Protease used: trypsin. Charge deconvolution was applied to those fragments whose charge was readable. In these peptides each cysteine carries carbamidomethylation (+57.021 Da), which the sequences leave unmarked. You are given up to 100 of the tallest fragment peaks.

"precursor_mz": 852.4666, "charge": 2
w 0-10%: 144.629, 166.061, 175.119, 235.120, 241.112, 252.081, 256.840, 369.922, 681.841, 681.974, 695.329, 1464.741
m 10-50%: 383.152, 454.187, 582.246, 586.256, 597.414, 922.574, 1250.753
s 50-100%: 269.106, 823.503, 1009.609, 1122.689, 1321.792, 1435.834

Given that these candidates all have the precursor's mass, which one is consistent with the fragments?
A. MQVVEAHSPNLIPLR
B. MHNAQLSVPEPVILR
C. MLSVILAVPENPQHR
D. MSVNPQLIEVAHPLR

B
b and y ions with a match: 1 for A, 14 for B, 1 for C and 1 for D.

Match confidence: 99%
Peak assignments: 175.119: y(1); 241.112: a(2); 269.106: b(2); 383.152: b(3); 454.187: b(4); 582.246: b(5); 597.414: y(5); 695.329: b(6); 823.503: y(7); 922.574: y(8); 1009.609: y(9); 1122.689: y(10); 1250.753: y(11); 1321.792: y(12); 1435.834: y(13)